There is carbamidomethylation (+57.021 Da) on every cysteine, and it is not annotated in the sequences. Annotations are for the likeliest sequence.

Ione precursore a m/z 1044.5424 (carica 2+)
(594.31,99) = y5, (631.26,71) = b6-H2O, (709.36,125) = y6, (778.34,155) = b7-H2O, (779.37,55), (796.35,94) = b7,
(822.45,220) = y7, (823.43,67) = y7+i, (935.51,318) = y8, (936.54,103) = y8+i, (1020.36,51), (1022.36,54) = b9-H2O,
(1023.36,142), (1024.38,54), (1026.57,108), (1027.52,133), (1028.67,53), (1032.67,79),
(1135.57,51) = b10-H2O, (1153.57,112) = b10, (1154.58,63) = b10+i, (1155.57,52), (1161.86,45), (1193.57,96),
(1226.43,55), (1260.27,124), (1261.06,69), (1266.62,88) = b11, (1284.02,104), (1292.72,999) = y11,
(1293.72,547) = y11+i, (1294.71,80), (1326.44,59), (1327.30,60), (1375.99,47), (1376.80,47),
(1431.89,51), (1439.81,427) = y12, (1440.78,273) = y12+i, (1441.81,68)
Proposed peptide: TLDDGFFPFIILDAINDR[Label:13C(6)], probability 0.90
Modifications: a heavy SILAC label on R18
Molecular formula: C91[13C]6H144N22O29
Calculated monoisotopic mass: 2087.0671 Da
Mass error: +1.5 ppm
Bonds covered: 6 of 17
From protein: YLP motif-containing protein 1 (YLPM1, P49750)
Measured neutral mass: 2087.070 Da

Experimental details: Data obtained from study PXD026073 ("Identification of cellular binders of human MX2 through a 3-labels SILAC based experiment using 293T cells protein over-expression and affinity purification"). Sample origin: Homo sapiens. The study searches for cellular proteins that bind the interferon-induced antiviral protein MX2 in human 293T cells. Tagged MX2, MX1, the MX2 R11-13A mutant, GFP or GFP fused to the MX2 amino-terminal domain, or empty vector were over-expressed in cells labelled by 3-plex SILAC, affinity purified, pooled and compared by binding protein ratios. Sample details: strain: 293T; material: cell lysate; extract: streptavidin affinity purification. The proteins underwent trypsin digestion. What were the spectra measured on? LTQ Orbitrap Velos. The fragment scans are low resolution (about ±0.5 m/z).